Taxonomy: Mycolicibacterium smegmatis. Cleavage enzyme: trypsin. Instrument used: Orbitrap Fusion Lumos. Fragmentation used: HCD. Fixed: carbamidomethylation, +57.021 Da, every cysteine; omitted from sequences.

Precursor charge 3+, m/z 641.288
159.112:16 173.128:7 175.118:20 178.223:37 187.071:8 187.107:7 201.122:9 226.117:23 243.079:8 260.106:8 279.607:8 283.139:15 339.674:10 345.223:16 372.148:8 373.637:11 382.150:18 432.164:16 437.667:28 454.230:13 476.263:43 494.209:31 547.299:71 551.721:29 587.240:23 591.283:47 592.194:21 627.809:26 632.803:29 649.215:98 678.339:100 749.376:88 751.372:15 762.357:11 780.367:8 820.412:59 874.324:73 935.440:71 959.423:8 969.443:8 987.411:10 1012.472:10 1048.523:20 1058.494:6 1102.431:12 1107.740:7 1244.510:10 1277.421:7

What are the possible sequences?
RCDCGPQLDAAMAMVAR (very high, 99%)

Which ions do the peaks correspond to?
y1 (175.118); int. DA (187.071); int. PQ (226.117); int. GPQ (283.139); y6++ (339.674); y3 (345.223); b6++ (373.637); b3 (432.164); b7++ (437.667); int. PQLD (454.230); y4 (476.263); b8++ (494.209); y5 (547.299); b9++ (551.721); b10++ (587.240); b4 (592.194); b5 (649.215); y6 (678.339); y7 (749.376); y8 (820.412); b7 (874.324); y9 (935.440); b8 (987.411); y10 (1048.523); b9 (1102.431); b11 (1244.510)

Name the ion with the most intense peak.
The peak at m/z 678.339 belongs to y6, i.e. the last 6 residues (MAMVAR), charge 1+.